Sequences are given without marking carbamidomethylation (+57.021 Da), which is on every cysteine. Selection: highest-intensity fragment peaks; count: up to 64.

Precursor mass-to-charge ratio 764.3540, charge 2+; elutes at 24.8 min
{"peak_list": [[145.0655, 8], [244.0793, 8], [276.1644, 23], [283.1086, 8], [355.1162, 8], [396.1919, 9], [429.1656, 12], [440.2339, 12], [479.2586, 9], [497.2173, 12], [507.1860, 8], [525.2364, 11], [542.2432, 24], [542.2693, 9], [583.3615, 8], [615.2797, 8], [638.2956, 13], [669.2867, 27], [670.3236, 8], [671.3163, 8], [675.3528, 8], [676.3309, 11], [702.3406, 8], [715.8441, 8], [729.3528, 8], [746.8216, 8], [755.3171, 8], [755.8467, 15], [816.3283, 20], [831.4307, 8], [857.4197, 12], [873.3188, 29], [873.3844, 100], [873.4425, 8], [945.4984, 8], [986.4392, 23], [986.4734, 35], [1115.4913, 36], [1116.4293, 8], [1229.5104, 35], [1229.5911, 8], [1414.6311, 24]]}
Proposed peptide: IGQNELGFDYDTR (0.99)
PTMs: none
Elemental formula: C66H98N18O24
Share of listed intensity explained: 57%
Bonds covered: 8 of 12
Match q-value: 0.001
Taxon: Opisthorchis viverrini
Observed mass: 1526.693 Da
Stretches of unproven order: G2-Q3, D9-D11, T12-R13
Matched peaks: 276.1644 -> y2, 396.1919 -> b4-NH3, 525.2364 -> b5-NH3, 542.2693 -> b5, 615.2797 -> y10^2+, 638.2956 -> b6-NH3, 669.2867 -> y5, 670.3236 -> y11-H2O^2+, 755.8467 -> precursor-NH3^2+, 816.3283 -> y6, 873.3844 -> y7, 986.4734 -> y8, 1115.4913 -> y9, 1229.5104 -> y10, 1414.6311 -> y12

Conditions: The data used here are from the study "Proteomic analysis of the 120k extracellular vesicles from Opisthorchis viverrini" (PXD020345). Taxonomy: Opisthorchis viverrini. Sample details: material: 120k extracellular vesicles from adult worm excretory/secretory products; medium: RPMI 1640 with 1% glucose; extract: intravesicular cargo proteins (sonication release); fraction: gel slice 1. Enzyme: trypsin. Source instrument: TripleTOF 6600.